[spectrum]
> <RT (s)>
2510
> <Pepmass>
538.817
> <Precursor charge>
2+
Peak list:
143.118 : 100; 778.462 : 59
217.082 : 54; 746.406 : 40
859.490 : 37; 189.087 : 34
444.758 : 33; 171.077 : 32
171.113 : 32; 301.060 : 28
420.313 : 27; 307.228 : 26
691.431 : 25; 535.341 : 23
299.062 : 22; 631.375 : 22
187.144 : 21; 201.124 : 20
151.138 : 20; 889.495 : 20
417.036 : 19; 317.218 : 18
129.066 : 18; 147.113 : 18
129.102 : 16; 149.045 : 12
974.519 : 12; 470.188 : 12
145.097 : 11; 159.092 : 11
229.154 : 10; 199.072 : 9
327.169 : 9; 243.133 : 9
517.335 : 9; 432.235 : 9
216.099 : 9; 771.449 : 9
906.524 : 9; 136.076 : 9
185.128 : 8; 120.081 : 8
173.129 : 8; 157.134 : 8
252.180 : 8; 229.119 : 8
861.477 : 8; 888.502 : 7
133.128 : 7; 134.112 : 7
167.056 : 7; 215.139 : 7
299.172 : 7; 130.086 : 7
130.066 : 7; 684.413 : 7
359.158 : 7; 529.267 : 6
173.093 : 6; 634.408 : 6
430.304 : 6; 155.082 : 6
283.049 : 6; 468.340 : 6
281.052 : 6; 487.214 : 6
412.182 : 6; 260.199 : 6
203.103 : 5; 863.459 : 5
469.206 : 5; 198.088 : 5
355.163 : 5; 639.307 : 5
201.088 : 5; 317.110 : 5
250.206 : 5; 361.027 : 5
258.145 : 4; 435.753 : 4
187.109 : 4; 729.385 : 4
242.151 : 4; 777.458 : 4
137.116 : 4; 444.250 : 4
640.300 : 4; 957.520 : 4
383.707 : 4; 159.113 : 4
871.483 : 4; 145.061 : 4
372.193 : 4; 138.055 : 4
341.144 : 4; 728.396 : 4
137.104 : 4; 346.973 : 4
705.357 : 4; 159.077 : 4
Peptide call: GLQSGVDIGVK(+4.03) - confident
Intensity explained: 34%
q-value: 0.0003
Protein: Calponin-2 (CNN2, Q99439)
Species: Homo sapiens
Residues the ladder does not order: G1-L2
Fragment ions:
mz,ion
133.128,y1-H2O
134.112,y1-NH3
143.118,a2
151.138,y1
171.113,b2
250.206,y2
299.172,b3
307.228,y3
359.158,int(SGVD)
420.313,y4
444.758,y9-H2O^2+
535.341,y5
634.408,y6
639.307,b7-H2O
640.300,b7-NH3
691.431,y7
778.462,y8
888.502,y9-H2O
889.495,y9-NH3
906.524,y9

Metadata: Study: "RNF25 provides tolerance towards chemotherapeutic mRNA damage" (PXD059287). Biological source: Homo sapiens. Recorded for this sample: strain: HAP1; material: cells; dose: 5 µM; time: 4 hours; extract: diGly (ubiquitin remnant) peptide enrichment. Protease for the digest: trypsin. Recorded with HCD fragmentation (instrument: Q Exactive Plus).